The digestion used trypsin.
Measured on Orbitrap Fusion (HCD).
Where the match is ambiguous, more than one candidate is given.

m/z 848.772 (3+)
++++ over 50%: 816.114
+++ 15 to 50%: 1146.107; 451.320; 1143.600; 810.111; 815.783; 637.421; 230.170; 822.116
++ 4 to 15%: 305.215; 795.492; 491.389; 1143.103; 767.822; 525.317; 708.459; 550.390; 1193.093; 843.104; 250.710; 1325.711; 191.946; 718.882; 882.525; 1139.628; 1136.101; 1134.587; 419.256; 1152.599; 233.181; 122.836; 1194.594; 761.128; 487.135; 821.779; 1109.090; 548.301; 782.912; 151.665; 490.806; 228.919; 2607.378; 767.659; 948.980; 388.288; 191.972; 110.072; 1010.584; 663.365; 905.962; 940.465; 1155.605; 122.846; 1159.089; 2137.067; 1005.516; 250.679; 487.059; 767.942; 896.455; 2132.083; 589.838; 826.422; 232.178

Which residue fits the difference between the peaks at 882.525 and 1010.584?
Measured gap 128.059 versus residue mass 128.059: a match to glutamine (Q).

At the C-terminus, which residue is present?
It is lysine (K).

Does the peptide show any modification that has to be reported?
Yes (a TMTpro tag on the N-terminus, a TMTpro tag on K3, phosphorylation on S4 and a TMTpro tag on K14).

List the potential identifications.
(tmtpro)-NEK(tmtpro)S(ph)EEEQSSASVK(tmtpro), near certain, 99%

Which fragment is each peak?
mz,ion
305.22,tag ion
419.26,b1
451.32,y1
490.81,b3 2+
525.32,b4-H3PO4 2+
548.30,b2
550.39,y2
589.84,b5-H3PO4 2+
637.42,y3
708.46,y4
718.88,b7-H3PO4 2+
782.91,b8-H3PO4 2+
795.49,y5
816.11,precursor-H3PO4 3+
826.42,b9-H3PO4 2+
843.10,precursor-NH3 3+
882.53,y6
948.98,b12-H3PO4 2+
1010.58,y7
1139.63,y8

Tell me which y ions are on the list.
y1, y2, y3, y4, y5, y6, y7 and y8.

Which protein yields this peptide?
Heterogeneous nuclear ribonucleoproteins C1/C2 (Hnrnpc, Q9Z204), residues 238 to 251.

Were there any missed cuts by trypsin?
1, namely after K3.